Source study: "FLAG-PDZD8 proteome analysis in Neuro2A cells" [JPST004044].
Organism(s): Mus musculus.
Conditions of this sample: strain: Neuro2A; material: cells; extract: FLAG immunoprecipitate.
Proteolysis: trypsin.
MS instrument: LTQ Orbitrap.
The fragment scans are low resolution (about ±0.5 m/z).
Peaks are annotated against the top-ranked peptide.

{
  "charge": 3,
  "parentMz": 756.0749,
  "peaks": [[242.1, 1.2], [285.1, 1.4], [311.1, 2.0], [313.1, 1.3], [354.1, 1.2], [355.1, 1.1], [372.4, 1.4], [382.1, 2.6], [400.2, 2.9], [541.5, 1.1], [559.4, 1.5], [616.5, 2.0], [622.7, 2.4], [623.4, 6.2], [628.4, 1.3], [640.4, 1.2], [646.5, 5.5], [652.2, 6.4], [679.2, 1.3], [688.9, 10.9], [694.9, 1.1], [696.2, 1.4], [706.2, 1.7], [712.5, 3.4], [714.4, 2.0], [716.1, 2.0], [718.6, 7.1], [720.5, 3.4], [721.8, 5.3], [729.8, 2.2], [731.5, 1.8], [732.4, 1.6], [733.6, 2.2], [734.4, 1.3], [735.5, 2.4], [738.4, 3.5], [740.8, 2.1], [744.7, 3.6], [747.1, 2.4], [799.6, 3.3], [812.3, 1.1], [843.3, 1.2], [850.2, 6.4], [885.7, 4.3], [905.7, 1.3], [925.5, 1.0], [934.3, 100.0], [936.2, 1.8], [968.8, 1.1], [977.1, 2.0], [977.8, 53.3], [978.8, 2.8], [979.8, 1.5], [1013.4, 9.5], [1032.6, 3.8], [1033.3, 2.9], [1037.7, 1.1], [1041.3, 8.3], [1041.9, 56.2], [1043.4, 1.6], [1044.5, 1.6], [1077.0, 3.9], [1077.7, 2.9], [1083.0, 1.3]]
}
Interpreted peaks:
- 799.6: y17++
- 850.2: y18++
- 885.7: y19++
- 934.3: y20++
- 977.8: y21++
- 1013.4: y22++
- 1041.9: y23++
- 1077.0: y24++
- 400.2: b5
- 738.4: y6-H2O
- 688.9: y23-H2O+++
- 382.1: b5-H2O
Top candidate: LAGASPATVAAAAAVGSGSKD(cam)PLAR [0.60]; or LAGASPATVAAAAAVGSGSK(cam)DPLAR [0.10]
Too few site-determining ions to place the modification firmly.
Neutral mass: 2265.203 Da